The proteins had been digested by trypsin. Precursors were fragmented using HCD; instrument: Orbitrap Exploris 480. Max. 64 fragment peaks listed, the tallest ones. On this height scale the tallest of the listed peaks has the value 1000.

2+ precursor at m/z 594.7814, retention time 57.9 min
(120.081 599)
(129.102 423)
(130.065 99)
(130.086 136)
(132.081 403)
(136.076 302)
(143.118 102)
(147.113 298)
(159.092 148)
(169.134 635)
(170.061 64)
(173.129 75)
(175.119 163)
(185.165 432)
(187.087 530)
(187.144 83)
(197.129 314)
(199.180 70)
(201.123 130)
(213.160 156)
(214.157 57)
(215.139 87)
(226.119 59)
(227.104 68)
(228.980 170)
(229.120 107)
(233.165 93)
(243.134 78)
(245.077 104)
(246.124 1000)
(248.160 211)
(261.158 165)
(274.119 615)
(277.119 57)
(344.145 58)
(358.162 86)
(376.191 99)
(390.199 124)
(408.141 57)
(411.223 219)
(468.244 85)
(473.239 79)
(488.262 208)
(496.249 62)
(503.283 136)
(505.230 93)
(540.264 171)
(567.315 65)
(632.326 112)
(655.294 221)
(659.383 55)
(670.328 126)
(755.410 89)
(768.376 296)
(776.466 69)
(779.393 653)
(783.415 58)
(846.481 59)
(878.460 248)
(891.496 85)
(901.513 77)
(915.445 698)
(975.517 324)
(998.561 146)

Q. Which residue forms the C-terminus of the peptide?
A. Lysine, written K.

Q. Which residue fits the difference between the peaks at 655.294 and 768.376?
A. For a gap of 113.082, the match is leucine or isoleucine (L/I), with residue mass 113.084.

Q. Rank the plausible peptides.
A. SWFLDEYTK
Confidence in the match: confident, 99%

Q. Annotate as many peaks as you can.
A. 246.12 (a2) | 915.45 (y7) | 274.12 (b2) | 120.08 (Imm-F) | 129.10 (y1-H2O) | 136.08 (Imm-Y) | 147.11 (y1) | 768.38 (y6) | 655.29 (y5) | 411.22 (y3) | 248.16 (y2) | 540.26 (y4) | 159.09 (Imm-W) | 130.09 (y1-NH3) | 505.23 (int(FLDE)) | 358.16 (int(LDE)) | 408.14 (int(DEY))

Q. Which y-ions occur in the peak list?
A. y1, y2, y3, y4, y5, y6 and y7.

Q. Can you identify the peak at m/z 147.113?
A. The peak at m/z 147.113 belongs to y1, i.e. the last residue (K), charge 1+.

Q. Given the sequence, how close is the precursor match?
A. From the calculated m/z, 594.7822, an error of -1.4 ppm follows.

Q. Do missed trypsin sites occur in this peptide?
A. No site was missed.